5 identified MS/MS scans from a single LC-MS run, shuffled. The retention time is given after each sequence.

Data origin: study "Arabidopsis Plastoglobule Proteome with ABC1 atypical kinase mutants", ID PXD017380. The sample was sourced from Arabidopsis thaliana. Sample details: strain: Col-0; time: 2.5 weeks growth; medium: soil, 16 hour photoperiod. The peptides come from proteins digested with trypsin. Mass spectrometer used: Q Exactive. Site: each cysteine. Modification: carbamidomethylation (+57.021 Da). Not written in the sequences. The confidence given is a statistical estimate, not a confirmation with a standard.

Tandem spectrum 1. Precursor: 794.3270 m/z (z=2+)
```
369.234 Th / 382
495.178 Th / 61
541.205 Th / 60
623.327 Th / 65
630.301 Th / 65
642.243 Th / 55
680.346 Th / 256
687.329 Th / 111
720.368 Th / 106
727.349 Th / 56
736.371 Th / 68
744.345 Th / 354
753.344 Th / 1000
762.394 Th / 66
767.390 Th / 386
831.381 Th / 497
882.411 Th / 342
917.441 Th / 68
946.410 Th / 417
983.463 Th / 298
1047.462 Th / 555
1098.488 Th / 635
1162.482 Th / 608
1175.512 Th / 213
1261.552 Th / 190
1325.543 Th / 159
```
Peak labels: y6-CH4SO 623.327; y5 630.301; b5 642.243; y7-CH4SO 680.346; y6 687.329; y7 744.345; y8 831.381; y9-CH4SO 882.411; y9 946.410; y10-CH4SO 983.463; y10 1047.462; y11-CH4SO 1098.488; y11 1162.482; y12-CH4SO 1261.552; y12 1325.543
Putative peptide: DFYDTDSGGNM(+15.99)PPR
Confidence: confident, 99%
RT: 29.8 min

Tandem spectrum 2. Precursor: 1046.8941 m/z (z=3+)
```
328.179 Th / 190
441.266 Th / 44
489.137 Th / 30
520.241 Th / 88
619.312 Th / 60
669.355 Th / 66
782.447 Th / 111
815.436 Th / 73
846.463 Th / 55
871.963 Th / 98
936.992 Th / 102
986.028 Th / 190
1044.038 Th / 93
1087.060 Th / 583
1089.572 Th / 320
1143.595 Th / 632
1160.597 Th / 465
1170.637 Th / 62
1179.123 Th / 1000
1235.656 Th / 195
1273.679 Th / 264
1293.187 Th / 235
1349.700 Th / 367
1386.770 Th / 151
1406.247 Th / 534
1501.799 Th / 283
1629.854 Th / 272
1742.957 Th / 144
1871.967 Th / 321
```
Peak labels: b4 441.266; y4 520.241; y5 619.312; b6 669.355; b7 782.447; y15²⁺ 815.436; y7 846.463; y16²⁺ 871.963; y18²⁺ 986.028; y20²⁺ 1087.060; y10 1089.572; y21²⁺ 1143.595; y11 1160.597; y22²⁺ 1179.123; y23²⁺ 1235.656; y12 1273.679; y25²⁺ 1349.700; y13 1386.770; y26²⁺ 1406.247; y14 1501.799; y15 1629.854; y16 1742.957; y17 1871.967
Putative peptide: DVILNNLALSDVELQDLIAGADKVVSEER
Confidence: confident, 99%
RT: 51.4 min

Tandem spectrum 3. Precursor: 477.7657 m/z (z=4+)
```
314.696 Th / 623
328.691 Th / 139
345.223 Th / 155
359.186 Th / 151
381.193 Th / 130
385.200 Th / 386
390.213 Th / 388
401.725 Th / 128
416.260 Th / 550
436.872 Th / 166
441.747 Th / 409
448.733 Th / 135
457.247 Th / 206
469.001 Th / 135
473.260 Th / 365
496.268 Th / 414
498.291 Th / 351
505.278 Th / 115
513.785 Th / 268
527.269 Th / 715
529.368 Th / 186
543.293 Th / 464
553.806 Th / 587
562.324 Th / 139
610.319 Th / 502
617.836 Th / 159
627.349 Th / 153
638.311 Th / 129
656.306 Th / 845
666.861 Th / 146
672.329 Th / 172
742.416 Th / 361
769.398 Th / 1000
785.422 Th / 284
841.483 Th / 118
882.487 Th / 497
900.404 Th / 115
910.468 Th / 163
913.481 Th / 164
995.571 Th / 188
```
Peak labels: b5²⁺ 328.691; y6²⁺ 385.200; y3 390.213; y7²⁺ 441.747; b7-NH3²⁺ 448.733; b7²⁺ 457.247; prec-H2O⁴⁺ 473.260; y8²⁺ 498.291; b8-NH3²⁺ 505.278; b8²⁺ 513.785; y4 527.269; b4 543.293; y9-NH3²⁺ 553.806; y9²⁺ 562.324; y10-H2O²⁺ 617.836; y5-H2O 638.311; y5 656.306; y6 769.398; b6 785.422; y7 882.487; b7 913.481; y8 995.571
Putative peptide: RKEELEQLLLEHQSR
Confidence: confident, 99%
RT: 30.6 min

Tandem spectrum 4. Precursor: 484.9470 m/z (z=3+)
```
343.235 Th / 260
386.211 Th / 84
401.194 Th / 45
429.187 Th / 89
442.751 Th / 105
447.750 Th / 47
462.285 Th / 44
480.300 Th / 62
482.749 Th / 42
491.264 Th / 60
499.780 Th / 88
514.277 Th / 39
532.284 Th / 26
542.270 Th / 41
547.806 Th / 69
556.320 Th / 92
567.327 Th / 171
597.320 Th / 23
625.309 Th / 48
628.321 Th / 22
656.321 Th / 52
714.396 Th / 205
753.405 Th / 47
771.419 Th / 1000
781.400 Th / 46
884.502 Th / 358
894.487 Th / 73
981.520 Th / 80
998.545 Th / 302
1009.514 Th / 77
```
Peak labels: y3 343.235; y7²⁺ 386.211; int. GFSH 429.187; y8²⁺ 442.751; y4-H2O 462.285; y4 480.300; y9-NH3²⁺ 491.264; y9²⁺ 499.780; y10-NH3²⁺ 547.806; y10²⁺ 556.320; y5 567.327; y6 714.396; y7-H2O 753.405; y7 771.419; y8 884.502; y9-NH3 981.520; y9 998.545
Putative peptide: ELVLNLGFSHPVK
Confidence: confident, 99%
RT: 36.0 min

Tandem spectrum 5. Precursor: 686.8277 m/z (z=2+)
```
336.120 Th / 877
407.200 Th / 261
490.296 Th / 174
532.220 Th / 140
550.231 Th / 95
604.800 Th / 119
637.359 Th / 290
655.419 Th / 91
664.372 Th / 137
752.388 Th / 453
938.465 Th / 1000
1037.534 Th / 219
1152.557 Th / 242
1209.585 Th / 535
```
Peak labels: b3 336.120; int. WDFT 550.231; y5 637.359; y6 752.388; y7 938.465; y8 1037.534; y9 1152.557; y10 1209.585
Putative peptide: YGDVWDFTIEK
Confidence: confident, 99%
RT: 41.3 min